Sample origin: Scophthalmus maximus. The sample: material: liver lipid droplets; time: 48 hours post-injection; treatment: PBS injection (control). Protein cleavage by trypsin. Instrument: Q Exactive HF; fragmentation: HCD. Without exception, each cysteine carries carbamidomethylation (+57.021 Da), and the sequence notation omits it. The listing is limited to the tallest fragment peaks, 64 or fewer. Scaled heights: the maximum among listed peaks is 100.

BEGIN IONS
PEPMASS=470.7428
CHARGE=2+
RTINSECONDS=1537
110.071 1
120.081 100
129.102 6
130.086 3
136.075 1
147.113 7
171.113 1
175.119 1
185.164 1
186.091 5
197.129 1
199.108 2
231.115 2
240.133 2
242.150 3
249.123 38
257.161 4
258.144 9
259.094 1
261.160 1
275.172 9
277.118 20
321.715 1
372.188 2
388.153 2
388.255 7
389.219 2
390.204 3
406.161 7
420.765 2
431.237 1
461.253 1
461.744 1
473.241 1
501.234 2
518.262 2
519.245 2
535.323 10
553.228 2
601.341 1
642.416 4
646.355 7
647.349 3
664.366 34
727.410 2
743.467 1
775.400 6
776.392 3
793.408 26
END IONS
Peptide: FEEFLQK, 99%
Modified residues: none | Molecular formula: C45H65N9O13 | Calculated mass: 939.4702 Da | Precursor error: +0.9 ppm | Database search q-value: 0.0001 | Measured neutral mass: 939.471 Da | Order taken from the database: none
Peak identities: 120.081: imm(F), 129.102: y1-H2O, 130.086: y1-NH3, 147.113: y1, 242.150: LQ internal, 249.123: a2, 257.161: y2-H2O, 258.144: y2-NH3, 259.094: EE internal, 261.160: FL internal, 275.172: y2, 277.118: b2, 372.188: EFL-H2O internal, 388.153: b3-H2O, 388.255: y3, 389.219: FLQ internal, 390.204: EFL internal, 406.161: b3, 518.262: EFLQ internal, 519.245: EEFL internal, 535.323: y4, 553.228: b4, 646.355: y5-H2O, 664.366: y5, 775.400: y6-H2O, 793.408: y6